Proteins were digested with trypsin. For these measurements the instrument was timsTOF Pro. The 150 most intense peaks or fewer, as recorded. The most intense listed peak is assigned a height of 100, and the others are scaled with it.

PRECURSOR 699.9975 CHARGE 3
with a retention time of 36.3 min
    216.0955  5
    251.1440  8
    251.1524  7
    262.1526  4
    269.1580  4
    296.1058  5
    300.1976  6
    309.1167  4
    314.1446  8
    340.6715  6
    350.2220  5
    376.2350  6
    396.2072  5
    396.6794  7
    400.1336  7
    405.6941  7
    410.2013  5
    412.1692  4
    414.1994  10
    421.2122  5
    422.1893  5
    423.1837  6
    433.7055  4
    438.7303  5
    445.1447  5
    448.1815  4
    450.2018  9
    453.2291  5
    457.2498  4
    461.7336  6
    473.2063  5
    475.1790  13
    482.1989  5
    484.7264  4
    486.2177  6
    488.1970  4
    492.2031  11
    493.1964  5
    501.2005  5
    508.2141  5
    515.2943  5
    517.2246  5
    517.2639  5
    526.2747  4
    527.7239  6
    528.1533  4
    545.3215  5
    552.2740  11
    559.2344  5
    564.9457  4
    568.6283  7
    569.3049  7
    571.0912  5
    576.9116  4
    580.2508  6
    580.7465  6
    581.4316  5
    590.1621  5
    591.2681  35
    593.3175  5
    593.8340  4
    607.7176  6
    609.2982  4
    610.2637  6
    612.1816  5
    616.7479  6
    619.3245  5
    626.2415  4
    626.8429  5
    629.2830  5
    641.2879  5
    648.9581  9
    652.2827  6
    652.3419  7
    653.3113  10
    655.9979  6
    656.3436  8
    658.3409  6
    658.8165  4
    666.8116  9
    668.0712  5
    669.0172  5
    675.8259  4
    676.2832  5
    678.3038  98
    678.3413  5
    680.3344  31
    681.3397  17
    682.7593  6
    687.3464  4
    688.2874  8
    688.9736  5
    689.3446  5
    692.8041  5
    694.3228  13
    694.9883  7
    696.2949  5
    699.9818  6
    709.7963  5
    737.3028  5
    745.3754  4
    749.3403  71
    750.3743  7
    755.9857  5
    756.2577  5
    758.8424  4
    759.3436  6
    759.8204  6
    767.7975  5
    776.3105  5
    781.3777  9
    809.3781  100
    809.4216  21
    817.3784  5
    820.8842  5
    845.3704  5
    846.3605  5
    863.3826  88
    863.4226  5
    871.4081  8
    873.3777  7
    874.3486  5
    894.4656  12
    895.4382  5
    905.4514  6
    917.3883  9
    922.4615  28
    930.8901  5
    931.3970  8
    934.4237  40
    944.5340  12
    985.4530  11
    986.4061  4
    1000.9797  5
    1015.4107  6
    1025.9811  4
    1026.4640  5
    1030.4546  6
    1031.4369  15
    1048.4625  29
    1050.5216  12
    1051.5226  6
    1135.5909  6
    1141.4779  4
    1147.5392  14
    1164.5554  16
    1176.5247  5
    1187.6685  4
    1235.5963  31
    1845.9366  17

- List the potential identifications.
  IHVSDQELQNANASVDDSR, high

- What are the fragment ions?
  251.1524  b2
262.1526  y2
314.1446  int QNA
340.6715  b6²⁺
350.2220  b3
396.6794  b7-NH3²⁺
461.7336  b8²⁺
475.1790  y4-NH3
486.2177  int DQEL
492.2031  y4
552.2740  b5
580.2508  y11-NH3²⁺
591.2681  y5
609.2982  b11-H2O²⁺
652.3419  a6
666.8116  b12-NH3²⁺
678.3038  y6
680.3344  b6
681.3397  b6 M+1
694.3228  parent-NH3³⁺
749.3403  y7
781.3777  a7
809.3781  b7
845.3704  y8-H2O
846.3605  y8-NH3
863.3826  y8
894.4656  a8
917.3883  y9-NH3
922.4615  b8
934.4237  y9
1030.4546  y10-H2O
1031.4369  y10-NH3
1048.4625  y10
1050.5216  b9
1051.5226  b9 M+1
1147.5392  b10-NH3
1164.5554  b10
1176.5247  y11
1235.5963  b11

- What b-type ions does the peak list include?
  b2, b3, b5, b6, b7, b8, b9, b10 and b11.